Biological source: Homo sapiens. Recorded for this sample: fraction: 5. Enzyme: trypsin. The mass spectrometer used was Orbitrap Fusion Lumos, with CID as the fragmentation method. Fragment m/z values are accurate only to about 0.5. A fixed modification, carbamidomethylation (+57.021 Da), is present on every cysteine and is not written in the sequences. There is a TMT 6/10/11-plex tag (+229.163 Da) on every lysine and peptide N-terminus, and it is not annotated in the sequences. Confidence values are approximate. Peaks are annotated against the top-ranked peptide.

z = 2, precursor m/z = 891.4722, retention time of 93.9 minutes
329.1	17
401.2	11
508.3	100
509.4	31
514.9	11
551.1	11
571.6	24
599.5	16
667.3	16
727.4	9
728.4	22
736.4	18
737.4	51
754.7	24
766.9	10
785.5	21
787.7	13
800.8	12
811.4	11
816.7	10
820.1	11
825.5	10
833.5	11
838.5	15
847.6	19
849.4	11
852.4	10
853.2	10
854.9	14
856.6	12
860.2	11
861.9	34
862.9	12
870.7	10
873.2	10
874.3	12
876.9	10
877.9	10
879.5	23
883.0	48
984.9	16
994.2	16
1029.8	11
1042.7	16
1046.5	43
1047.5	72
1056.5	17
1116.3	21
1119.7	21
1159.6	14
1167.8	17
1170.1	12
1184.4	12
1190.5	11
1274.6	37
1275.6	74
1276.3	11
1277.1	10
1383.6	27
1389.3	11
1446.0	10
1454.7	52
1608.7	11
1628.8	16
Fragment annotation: 508.3 y4, 1046.5 b8, 1274.6 b10, 509.4 y4 M+1, 736.4 y6, 329.1 b1, 599.5 b4, 1159.6 b9, 727.4 b5
Interpretation: VAAQQGFDLDLGYR [0.90]
Molecular formula: C77[13C]4H125N20[15N]O24
Monoisotopic mass: 1780.9311 Da
Matched intensity: 22%
Bond coverage: 6 of 13
Protein's organism: Homo sapiens
Precursor neutral mass: 1780.930 Da
Order taken from the database: A2-Q4, G6-D8, L11-R14